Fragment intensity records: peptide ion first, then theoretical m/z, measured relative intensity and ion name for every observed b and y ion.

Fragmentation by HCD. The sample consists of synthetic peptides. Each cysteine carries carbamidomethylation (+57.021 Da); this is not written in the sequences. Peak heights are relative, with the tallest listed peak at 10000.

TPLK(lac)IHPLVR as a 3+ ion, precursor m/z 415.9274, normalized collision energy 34
* mass:175.12 | y:2053 | ann:y1
* mass:199.11 | y:448 | ann:b2
* mass:242.67 | y:2622 | ann:y4++
* mass:274.19 | y:1127 | ann:y2
* mass:311.20 | y:1268 | ann:y5++
* mass:312.19 | y:164 | ann:b3
* mass:367.74 | y:334 | ann:y6++
* mass:387.27 | y:2053 | ann:y3
* mass:467.80 | y:1942 | ann:y7++
* mass:484.32 | y:10000 | ann:y4
* mass:512.31 | y:272 | ann:b4
* mass:524.34 | y:2532 | ann:y8++
* mass:572.86 | y:414 | ann:y9++
* mass:621.38 | y:4438 | ann:y5
* mass:625.39 | y:86 | ann:b5
* mass:734.47 | y:3855 | ann:y6
* mass:934.58 | y:1665 | ann:y7
* mass:1047.67 | y:568 | ann:y8

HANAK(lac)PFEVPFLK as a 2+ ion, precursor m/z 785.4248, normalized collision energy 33
* mass:147.11 | y:2239 | ann:y1
* mass:209.10 | y:8159 | ann:b2
* mass:260.20 | y:3455 | ann:y2
* mass:323.15 | y:1586 | ann:b3
* mass:346.18 | y:568 | ann:b6++
* mass:394.18 | y:2656 | ann:b4
* mass:407.27 | y:905 | ann:y3
* mass:419.71 | y:283 | ann:b7++
* mass:484.24 | y:583 | ann:b8++
* mass:504.32 | y:10000 | ann:y4
* mass:533.77 | y:213 | ann:b9++
* mass:594.30 | y:7505 | ann:b5
* mass:603.39 | y:1266 | ann:y5
* mass:691.35 | y:129 | ann:b6
* mass:732.43 | y:248 | ann:y6
* mass:838.42 | y:599 | ann:b7
* mass:879.50 | y:105 | ann:y7
* mass:967.46 | y:2144 | ann:b8
* mass:976.55 | y:2839 | ann:y8
* mass:1066.53 | y:2393 | ann:b9
* mass:1163.58 | y:79 | ann:b10
* mass:1176.67 | y:226 | ann:y9
* mass:1247.70 | y:197 | ann:y10
* mass:1310.65 | y:396 | ann:b11
* mass:1361.75 | y:269 | ann:y11

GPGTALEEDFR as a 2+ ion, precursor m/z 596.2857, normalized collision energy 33
* mass:155.08 | y:3584 | ann:b2
* mass:175.12 | y:2001 | ann:y1
* mass:212.10 | y:2460 | ann:b3
* mass:313.15 | y:979 | ann:b4
* mass:322.19 | y:10000 | ann:y2
* mass:384.19 | y:521 | ann:b5
* mass:437.21 | y:894 | ann:y3
* mass:566.26 | y:1715 | ann:y4
* mass:567.77 | y:502 | ann:y10++
* mass:695.30 | y:3845 | ann:y5
* mass:808.38 | y:6494 | ann:y6
* mass:870.38 | y:228 | ann:b9
* mass:879.42 | y:6675 | ann:y7
* mass:980.47 | y:1881 | ann:y8
* mass:1037.49 | y:6392 | ann:y9

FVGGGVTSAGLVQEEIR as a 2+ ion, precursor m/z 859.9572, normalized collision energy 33
* mass:175.12 | y:4531 | ann:y1
* mass:247.14 | y:10000 | ann:b2
* mass:288.20 | y:2377 | ann:y2
* mass:304.17 | y:1067 | ann:b3
* mass:361.19 | y:1021 | ann:b4
* mass:417.25 | y:818 | ann:y3
* mass:418.21 | y:1967 | ann:b5
* mass:472.26 | y:861 | ann:y8++
* mass:517.28 | y:588 | ann:b6
* mass:674.35 | y:1534 | ann:y5
* mass:773.42 | y:1660 | ann:y6
* mass:943.52 | y:5049 | ann:y8
* mass:1014.56 | y:2820 | ann:y9
* mass:1101.59 | y:2739 | ann:y10
* mass:1202.64 | y:5229 | ann:y11
* mass:1472.77 | y:1837 | ann:y15

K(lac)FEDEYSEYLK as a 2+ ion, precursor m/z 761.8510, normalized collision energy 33
* mass:147.11 | y:3853 | ann:y1
* mass:260.20 | y:2581 | ann:y2
* mass:348.19 | y:4446 | ann:b2
* mass:423.26 | y:4231 | ann:y3
* mass:477.23 | y:2888 | ann:b3
* mass:552.30 | y:1616 | ann:y4
* mass:592.26 | y:755 | ann:b4
* mass:639.33 | y:3445 | ann:y5
* mass:721.30 | y:566 | ann:b5
* mass:802.40 | y:3726 | ann:y6
* mass:931.44 | y:2401 | ann:y7
* mass:1046.47 | y:5151 | ann:y8
* mass:1175.51 | y:10000 | ann:y9
* mass:1322.58 | y:5127 | ann:y10